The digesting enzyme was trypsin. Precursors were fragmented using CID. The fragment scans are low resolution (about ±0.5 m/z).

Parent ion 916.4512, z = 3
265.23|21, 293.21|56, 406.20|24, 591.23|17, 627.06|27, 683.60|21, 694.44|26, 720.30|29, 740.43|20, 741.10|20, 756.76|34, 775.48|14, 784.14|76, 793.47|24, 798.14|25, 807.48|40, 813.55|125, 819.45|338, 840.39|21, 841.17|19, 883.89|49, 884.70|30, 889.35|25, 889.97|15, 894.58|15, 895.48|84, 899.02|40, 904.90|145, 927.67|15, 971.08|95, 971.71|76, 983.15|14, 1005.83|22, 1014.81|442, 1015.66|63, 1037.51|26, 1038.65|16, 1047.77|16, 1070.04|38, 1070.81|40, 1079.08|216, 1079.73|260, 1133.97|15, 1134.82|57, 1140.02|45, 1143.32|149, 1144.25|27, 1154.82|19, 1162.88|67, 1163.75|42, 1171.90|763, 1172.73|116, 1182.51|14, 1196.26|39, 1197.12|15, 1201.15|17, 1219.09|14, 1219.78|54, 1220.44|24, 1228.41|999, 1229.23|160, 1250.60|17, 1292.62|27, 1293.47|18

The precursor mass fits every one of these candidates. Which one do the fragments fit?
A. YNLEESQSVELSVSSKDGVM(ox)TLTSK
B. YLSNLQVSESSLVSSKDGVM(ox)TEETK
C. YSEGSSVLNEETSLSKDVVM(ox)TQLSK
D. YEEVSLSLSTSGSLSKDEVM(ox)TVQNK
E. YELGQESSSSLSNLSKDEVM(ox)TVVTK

YELGQESSSSLSNLSKDEVM(ox)TVVTK, listed as E. Matched b and y ions: 3 for A, 7 for B, 3 for C, 8 for D and 25 for E.

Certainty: 0.99
Labelled peaks: 694.44 (y6+) | 793.47 (y7+ +V) | 1037.51 (y9+ +DE) | 627.06 (y11++ +SK) | 784.14 (y14++ +SNL) | 840.39 (y15++ +L) | 883.89 (y16++ +S) | 971.08 (y18++ +SS) | 1014.81 (y19++ +S) | 1079.08 (y20++ +E) | 1143.32 (y21++ +Q) | 1171.90 (y22++ +G) | 1228.41 (y23++ +L) | 819.45 (y23+++) | 293.21 (b2+ +YE) | 406.20 (b3+ +L) | 720.30 (b6+ +GQE) | 807.48 (b7+ +S) | 1070.04 (y20-H2O++) | 813.55 (y23-NH3+++ or y23-H2O+++) | 904.90 (b17-NH3++ or b17-H2O++) | 1038.65 (y9+ isotope)